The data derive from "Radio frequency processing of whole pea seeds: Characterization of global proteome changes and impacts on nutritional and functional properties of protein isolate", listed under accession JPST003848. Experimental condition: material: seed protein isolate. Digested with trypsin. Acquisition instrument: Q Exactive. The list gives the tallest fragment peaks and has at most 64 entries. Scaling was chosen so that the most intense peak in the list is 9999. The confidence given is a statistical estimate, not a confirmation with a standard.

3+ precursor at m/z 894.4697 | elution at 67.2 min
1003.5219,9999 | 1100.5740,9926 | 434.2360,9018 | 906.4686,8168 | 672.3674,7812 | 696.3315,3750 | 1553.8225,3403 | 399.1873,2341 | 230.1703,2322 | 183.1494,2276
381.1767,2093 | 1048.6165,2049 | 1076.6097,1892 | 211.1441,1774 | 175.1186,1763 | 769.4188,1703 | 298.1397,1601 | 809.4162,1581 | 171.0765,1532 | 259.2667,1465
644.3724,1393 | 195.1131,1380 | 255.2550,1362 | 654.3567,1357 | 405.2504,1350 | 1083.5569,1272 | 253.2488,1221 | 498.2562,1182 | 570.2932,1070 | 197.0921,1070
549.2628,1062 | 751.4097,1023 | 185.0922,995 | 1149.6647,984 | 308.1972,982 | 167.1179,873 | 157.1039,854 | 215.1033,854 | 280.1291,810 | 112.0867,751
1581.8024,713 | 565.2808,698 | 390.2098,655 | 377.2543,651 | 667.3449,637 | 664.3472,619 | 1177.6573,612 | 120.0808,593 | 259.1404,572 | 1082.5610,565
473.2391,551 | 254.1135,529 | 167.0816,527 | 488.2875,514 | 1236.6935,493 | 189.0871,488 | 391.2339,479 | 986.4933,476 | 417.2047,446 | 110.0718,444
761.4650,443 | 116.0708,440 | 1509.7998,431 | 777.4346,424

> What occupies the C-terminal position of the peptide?
Residue: arginine (R).

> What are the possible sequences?
[Acetyl]-ATTTVRPPPLTSTSEPPPLFDGTTR (confident)

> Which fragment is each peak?
y1+ = 175.1186 | y4+ = 434.2360 | y5+ = 549.2628 | y6+ = 696.3315 | y7+ = 809.4162 | y8+ = 906.4686 | y9+ = 1003.5219 | y10+ = 1100.5740 | y20++ = 1083.5569 | b2+ = 215.1033 | b6+ = 672.3674 | b7+ = 769.4188 | b10+ = 1076.6097 | b11+ = 1177.6573 | b15+ = 1581.8024 | y2-NH3+ = 259.1404 | y9-NH3+ = 986.4933 | y10-H2O+ = 1082.5610 | b2-H2O+ = 197.0921 | b3-H2O+ = 298.1397 | b4-H2O+ = 399.1873 | b5-H2O+ = 498.2562 | b6-H2O+ = 654.3567 | b7-H2O+ = 751.4097 | a6+ = 644.3724 | a10+ = 1048.6165 | a11+ = 1149.6647 | a15+ = 1553.8225 | internal PP-CO = 167.1179 | internal TS-H2O = 171.0765 | internal PL-CO = 183.1494 | internal TS = 189.0871 | internal PP = 195.1131 | internal PL = 211.1441 | internal PPL = 308.1972 | internal PPPL = 405.2504 | internal PLFD = 473.2391 | internal PPLFD = 570.2932 | internal PPPLFD = 667.3449 | imm. R-NH3 = 112.0867 | imm. F = 120.0808

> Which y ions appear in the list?
y1, y4, y5, y6, y7, y8, y9, y10 and y20.

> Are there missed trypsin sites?
The peptide contains none.